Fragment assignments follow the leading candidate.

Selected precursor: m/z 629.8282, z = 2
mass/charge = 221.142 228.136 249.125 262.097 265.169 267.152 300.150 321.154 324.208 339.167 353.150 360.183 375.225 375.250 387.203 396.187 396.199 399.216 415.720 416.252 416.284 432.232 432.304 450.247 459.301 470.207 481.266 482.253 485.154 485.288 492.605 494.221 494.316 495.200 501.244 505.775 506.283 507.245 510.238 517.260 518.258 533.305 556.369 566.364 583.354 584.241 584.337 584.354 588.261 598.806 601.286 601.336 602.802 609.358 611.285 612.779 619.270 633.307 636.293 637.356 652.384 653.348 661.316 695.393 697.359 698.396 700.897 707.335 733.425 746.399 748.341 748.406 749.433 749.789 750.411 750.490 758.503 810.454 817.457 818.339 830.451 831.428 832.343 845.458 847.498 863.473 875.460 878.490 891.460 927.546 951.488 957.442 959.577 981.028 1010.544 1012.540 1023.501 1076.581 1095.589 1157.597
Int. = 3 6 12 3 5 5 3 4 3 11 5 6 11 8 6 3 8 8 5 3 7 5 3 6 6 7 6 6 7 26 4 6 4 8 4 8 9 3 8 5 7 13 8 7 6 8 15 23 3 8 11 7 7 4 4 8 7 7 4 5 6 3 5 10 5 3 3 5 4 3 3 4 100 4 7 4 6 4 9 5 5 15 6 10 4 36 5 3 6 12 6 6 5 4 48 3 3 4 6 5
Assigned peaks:
249.125: b2
396.187: b3
416.252: STKV internal
432.232: y8++
505.775: y9++
510.238: b4
652.384: y6
661.316: b6-NH3
748.341: b7-NH3
749.433: y7
845.458: y8-H2O
863.473: y8
1010.544: y9
1157.597: y10
Top hit: TFFNPASTKVF (35%) or none of these (65%)
Observed mass: 1257.642 Da

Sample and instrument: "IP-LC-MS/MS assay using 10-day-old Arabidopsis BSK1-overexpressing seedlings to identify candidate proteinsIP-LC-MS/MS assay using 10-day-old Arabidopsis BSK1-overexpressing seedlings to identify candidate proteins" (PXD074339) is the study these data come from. The specimen is from Arabidopsis thaliana. Experimental condition: material: seedlings; time: 10 days; extract: anti-GFP immunoprecipitation. enzyme=trypsin. Instrument = timsTOF Pro; fragmentation = CID.